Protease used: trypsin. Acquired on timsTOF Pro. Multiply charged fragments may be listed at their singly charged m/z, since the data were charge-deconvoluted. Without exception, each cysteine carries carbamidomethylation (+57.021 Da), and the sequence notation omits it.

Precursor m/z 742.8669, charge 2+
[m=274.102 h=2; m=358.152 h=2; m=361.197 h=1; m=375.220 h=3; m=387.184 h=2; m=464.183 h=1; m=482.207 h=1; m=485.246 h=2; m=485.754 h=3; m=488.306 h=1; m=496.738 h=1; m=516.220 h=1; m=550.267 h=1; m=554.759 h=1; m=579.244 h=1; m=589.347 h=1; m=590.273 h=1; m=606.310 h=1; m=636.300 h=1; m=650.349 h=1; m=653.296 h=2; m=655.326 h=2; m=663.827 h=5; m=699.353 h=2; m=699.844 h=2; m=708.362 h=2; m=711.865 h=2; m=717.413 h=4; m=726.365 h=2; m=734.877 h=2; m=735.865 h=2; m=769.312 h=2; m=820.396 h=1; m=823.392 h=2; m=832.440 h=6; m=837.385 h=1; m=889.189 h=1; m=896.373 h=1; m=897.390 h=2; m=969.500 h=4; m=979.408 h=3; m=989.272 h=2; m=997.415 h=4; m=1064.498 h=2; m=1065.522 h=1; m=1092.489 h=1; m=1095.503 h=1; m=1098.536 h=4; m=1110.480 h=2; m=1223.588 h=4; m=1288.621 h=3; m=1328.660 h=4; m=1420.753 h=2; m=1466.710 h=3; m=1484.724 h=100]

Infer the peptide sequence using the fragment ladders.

Precursor (2+) at m/z 742.8669: neutral mass 1483.719 Da.

y ladder, read from the C-terminal end, beginning with water plus a proton (19.018):
y? 375.220: +356.202 = residues not identified by this step
y? 488.306: +113.086 = L/I
y? 589.347: +101.041 = T
y? 717.413: +128.066 = Q
y? 832.440: +115.027 = D
y? 969.500: +137.060 = H
y? 1098.536: +129.036 = E
From the last y ion to the intact peptide (MH+): 386.19 = residues not identified by this step

b ladder, read from the N-terminal end, beginning with a proton (1.007):
b? 274.102: +273.095 = possibly C(+57.02) + L/I, or S + W
b? 387.184: +113.082 = L/I
b? 653.296: +266.112 = possibly E + H
b? 896.373: +243.077 = possibly D + Q, or E + N
b? 997.415: +101.042 = T
b? 1223.588: +226.173 = a gap consistent with L/I + L/I
Between the last b ion and the whole peptide (MH+ - H2O): 243.13 = possibly D + K, or R + S

b 1223.588 plus y 375.220 differs from the neutral mass plus two protons by 113.07 = L/I

These singly charged ions give only part of the sequence: [273.095 Da]LEHDQTLL[243.13 Da]. Leu and Ile weigh the same, so both are written L.

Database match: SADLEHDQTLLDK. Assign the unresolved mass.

The gap of 273.095 is SAD, calculated 273.096.
The gap of 243.13 is DK, calculated 243.122.
Its calculated mass is 1483.715 Da, and the precursor gives 1483.719.

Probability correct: 99%
Ions assigned: 1484.724 p | 832.440 y7 | 663.827 y11(2+) | 997.415 b9 | 717.413 y6 | 1223.588 b11 | 969.500 y8 | 1098.536 y9 | 375.220 y3 | 979.408 b9-H2O | 485.246 y8(2+) | 653.296 b6 | 699.353 y12(2+) | 274.102 b3 | 387.184 b4 | 655.326 y11-NH3(2+) | 589.347 y5 | 488.306 y4 | 1092.489 b10-H2O | 896.373 b8 | 606.310 y10(2+)